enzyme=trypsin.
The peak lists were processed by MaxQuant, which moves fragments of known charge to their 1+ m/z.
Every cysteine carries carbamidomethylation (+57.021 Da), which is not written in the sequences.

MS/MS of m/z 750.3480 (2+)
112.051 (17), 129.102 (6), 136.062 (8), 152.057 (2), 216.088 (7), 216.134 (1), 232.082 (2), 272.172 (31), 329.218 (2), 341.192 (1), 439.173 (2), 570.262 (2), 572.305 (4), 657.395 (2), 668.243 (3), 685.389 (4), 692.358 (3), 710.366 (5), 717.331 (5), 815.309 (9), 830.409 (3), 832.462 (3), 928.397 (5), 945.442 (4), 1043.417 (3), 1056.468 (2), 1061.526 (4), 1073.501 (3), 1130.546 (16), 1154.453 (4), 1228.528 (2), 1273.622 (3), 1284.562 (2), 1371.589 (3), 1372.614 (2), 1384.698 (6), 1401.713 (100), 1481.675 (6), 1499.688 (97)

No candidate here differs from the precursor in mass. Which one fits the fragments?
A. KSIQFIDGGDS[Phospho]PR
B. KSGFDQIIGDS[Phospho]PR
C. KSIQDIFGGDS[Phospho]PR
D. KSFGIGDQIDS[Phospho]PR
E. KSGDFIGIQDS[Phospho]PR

C - KSIQDIFGGDS[Phospho]PR. Matched b and y ion counts: 11 for A, 7 for B, 15 for C, 7 for D and 7 for E.

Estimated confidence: confident, 99%
Assigned peaks:
216.13	b2
272.17	y2
329.22	b3
341.19	y3-H3PO4
439.17	y3
570.26	y6-H3PO4
572.31	b5
657.40	a6
668.24	y6
685.39	b6
717.33	y7-H3PO4
815.31	y7
830.41	y8-H3PO4
832.46	b7
928.40	y8
945.44	y9-H3PO4
1043.42	y9
1061.53	b10
1073.50	y10-H3PO4
1130.55	b11-H3PO4
1154.45	y10-NH3
1228.53	b11
1273.62	y12-H3PO4
1284.56	y11
1371.59	y12
1499.69	parent